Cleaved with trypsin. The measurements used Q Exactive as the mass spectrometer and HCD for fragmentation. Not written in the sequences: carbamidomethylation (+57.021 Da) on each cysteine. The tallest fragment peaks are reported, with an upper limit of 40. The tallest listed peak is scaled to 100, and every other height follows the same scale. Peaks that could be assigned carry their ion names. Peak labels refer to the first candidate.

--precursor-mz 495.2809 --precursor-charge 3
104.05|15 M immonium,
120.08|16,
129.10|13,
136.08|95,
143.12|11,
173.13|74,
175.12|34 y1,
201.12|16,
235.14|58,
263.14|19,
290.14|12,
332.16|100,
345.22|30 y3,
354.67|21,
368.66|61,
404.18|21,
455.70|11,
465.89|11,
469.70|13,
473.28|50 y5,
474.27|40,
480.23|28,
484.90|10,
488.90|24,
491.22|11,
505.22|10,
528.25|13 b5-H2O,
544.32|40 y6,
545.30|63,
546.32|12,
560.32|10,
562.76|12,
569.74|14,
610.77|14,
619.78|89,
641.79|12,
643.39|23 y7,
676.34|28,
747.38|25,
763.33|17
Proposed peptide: M[Oxidation]TPSIPVVVAGALGR
Match confidence: good, 90%
Chemical formula: C65H114N18O19S | Monoisotopic mass: 1482.8228 Da | Error: -1.3 ppm | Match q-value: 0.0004 | Observed mass: 1482.821 Da | Residues the ladder does not order: M1-V8, G11-A12, L13-G14